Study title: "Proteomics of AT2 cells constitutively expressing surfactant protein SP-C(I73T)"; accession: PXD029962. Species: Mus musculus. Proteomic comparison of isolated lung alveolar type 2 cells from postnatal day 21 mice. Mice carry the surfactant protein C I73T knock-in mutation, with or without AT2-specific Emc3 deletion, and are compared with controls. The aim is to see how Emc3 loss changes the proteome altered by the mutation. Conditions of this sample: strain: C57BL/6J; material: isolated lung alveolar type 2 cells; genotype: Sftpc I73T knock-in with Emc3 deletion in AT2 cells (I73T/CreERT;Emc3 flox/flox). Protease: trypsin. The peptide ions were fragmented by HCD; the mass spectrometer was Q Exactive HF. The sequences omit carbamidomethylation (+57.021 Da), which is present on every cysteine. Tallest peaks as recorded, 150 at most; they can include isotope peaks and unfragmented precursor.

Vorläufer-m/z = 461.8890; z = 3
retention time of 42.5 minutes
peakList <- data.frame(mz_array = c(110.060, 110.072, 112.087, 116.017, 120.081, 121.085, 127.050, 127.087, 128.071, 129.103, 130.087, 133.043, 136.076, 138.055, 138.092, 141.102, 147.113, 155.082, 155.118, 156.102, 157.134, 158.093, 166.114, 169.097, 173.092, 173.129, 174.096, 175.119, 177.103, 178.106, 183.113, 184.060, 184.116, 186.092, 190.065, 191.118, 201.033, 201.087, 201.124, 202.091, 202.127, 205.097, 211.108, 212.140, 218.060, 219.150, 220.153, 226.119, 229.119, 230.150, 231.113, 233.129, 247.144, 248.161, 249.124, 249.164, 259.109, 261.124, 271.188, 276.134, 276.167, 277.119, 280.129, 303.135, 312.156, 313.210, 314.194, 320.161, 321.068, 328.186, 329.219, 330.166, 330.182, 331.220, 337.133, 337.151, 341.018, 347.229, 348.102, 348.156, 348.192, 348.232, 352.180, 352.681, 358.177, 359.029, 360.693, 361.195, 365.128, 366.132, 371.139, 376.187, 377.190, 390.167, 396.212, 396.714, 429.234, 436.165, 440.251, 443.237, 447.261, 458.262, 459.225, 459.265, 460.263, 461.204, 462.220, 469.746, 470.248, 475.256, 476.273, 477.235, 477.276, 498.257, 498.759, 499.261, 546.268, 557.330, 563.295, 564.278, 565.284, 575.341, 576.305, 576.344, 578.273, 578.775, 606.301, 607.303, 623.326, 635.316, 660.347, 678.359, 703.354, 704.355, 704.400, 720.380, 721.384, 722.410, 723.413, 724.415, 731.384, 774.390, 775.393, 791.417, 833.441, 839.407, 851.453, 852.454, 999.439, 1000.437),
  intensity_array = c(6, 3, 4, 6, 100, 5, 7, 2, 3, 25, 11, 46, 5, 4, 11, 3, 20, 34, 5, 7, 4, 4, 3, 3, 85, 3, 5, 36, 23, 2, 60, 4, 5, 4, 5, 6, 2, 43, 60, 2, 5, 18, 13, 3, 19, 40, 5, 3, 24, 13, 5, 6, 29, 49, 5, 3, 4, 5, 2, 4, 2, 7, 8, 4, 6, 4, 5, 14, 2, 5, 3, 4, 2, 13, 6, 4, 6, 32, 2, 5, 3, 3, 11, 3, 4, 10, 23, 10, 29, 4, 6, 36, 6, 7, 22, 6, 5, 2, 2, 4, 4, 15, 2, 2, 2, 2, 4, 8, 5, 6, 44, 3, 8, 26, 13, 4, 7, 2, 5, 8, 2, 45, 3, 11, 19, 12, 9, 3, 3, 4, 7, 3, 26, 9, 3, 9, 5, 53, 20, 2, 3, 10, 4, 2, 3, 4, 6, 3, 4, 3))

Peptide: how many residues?
Peptide length = 11 residues.

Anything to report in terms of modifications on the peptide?
No.

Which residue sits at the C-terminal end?
Arginine [R].

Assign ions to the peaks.
y(1) +R (175.119), y(2) +R (331.220), y(2)²⁺ (166.114), y(4) +YE (623.326), y(5) +P (720.380), y(5)²⁺ (360.693), y(6) +A (791.417), y(6)²⁺ (396.212), y(7)²⁺ +F (469.746), y(8)²⁺ +G (498.257), y(9)²⁺ +C (578.273), b(2) +EV (229.119), y(1)-NH3 (158.093), y(2)-H2O (313.210), y(2)-NH3 (314.194), y(3)-NH3 (443.237), y(4)-NH3 (606.301), y(5)-NH3 (703.354), y(5)-NH3²⁺ (352.180), y(6)-NH3 (774.390), b(2)-H2O (211.108), b(3)-H2O (371.139), a(2) (201.124), internal GFA (276.134), internal CGF (365.128), internal PYE (390.167), internal CGFA (436.165), internal APYE (461.204), internal PYER (546.268), immonium R-NH3 (112.087), immonium F (120.081), immonium C(cam) (133.043), immonium Y (136.076), immonium F iso1 (121.085), a(2) iso1 (202.127), y(5)-NH3²⁺ iso1 (352.681), y(5)²⁺ iso1 (361.195), internal CGF iso1 (366.132), y(6)²⁺ iso1 (396.714), y(7)²⁺ iso1 (470.248), y(8)²⁺ iso1 (498.759), y(8)²⁺ iso2 (499.261), y(9)²⁺ iso1 (578.775), y(4)-NH3 iso1 (607.303), y(5)-NH3 iso1 (704.355), y(5) iso1 (721.384), y(6)-NH3 iso1 (775.393)

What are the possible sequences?
EVCGFAPYERR
Posterior probability: 99%
Runners-up: -

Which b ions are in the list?
b2.

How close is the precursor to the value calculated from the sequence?
Calculation gives m/z 461.8873, hence an error of +3.6 ppm.

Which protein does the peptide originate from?
Large ribosomal subunit protein eL36 (Rpl36, P47964), residues 46 to 56.

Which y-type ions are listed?
y1, y2, y4, y5, y6, y7, y8 and y9.